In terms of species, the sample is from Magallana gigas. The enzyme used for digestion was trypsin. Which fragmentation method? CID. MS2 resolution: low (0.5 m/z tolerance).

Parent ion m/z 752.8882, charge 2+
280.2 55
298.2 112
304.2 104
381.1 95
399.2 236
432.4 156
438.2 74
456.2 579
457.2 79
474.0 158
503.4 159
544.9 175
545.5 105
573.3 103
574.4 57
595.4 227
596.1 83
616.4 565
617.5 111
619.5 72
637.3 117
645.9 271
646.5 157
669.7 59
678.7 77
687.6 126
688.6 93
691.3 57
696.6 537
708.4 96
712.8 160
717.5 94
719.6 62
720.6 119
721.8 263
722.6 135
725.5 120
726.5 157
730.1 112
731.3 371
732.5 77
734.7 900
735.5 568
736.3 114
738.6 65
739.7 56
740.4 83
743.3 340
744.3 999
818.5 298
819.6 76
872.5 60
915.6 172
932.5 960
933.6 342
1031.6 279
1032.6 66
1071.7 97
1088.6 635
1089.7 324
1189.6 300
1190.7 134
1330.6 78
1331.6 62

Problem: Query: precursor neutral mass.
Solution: Neutral mass: 1503.762 Da; formula: (m/z − 1.00728) × 2.

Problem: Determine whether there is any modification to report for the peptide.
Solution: Yes, this peptide carries acetylation on the N-terminus.

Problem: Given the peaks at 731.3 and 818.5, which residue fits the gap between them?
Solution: Spacing 87.2 -> serine (S), residue mass 87.0.

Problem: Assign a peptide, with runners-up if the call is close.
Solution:
* [Acetyl]-ATTTGVNSDLAKER [99%]

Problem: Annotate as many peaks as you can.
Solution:
298.2 → b3-H2O+
304.2 → y2+
399.2 → b4-H2O+
432.4 → y3+
456.2 → b5-H2O+
457.2 → b5-H2O+ M+1
503.4 → y4+
544.9 → y10++
573.3 → b6+
595.4 → y11++
616.4 → y5+
617.5 → y5+ M+1
645.9 → y12++
696.6 → y13++
731.3 → y6+
732.5 → y6+ M+1
744.3 → prec-H2O++
818.5 → y7+
819.6 → y7+ M+1
872.5 → b9-NH3+
915.6 → y8-NH3+
932.5 → y8+
933.6 → y8+ M+1
1031.6 → y9+
1032.6 → y9+ M+1
1071.7 → y10-NH3+
1088.6 → y10+
1089.7 → y10+ M+1
1189.6 → y11+
1190.7 → y11+ M+1
1330.6 → b13+
1331.6 → b13+ M+1

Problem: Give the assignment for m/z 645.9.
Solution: Ion y12++ is the peak at m/z 645.9: the last 12 residues (TTGVNSDLAKER), charge 2+.